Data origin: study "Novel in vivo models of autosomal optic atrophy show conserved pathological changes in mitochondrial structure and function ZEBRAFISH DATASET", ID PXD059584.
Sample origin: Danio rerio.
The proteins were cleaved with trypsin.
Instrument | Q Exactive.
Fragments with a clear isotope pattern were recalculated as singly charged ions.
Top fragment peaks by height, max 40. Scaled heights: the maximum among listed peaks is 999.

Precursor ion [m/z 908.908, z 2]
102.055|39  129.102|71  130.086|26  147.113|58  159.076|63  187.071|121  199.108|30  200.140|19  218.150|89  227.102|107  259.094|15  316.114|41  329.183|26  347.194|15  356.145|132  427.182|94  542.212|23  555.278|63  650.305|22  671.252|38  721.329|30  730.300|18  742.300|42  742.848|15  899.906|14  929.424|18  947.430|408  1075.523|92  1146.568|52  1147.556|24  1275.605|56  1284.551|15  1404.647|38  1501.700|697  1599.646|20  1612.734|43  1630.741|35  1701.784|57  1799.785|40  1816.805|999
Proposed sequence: DAEPEEAKPEASSEEAK, probability 99%
Modifications: none; Molecular formula: C74H117N19O34; Explained intensity: 96%; Protein: Myristoylated alanine-rich C-kinase substrate (marcksb, F6NXD5); Taxon: Danio rerio; Neutral mass: 1815.801 Da; Stretches of unproven order: P9-E10, S12-E14
Peak assignments:
* 102.055 = imm(E)
* 129.102 = y1-H2O+
* 130.086 = y1-NH3+
* 147.113 = y1+
* 159.076 = a2+
* 187.071 = b2+
* 199.108 = int EP-CO
* 200.140 = y2-H2O+
* 218.150 = y2+
* 227.102 = int EP
* 259.094 = int EE
* 316.114 = b3+
* 329.183 = y3-H2O+
* 347.194 = y3+
* 356.145 = int EPE
* 427.182 = b8-NH3++
* 542.212 = b5+
* 555.278 = int PEEAK
* 650.305 = y6+
* 671.252 = b6+
* 721.329 = y7+
* 742.848 = y14-NH3++
* 899.906 = prec-H2O++
* 929.424 = y9-H2O+
* 947.430 = y9+
* 1075.523 = y10+
* 1146.568 = y11+
* 1275.605 = y12+
* 1404.647 = y13+
* 1501.700 = y14+
* 1612.734 = y15-H2O+
* 1630.741 = y15+
* 1701.784 = y16+
* 1816.805 = prec+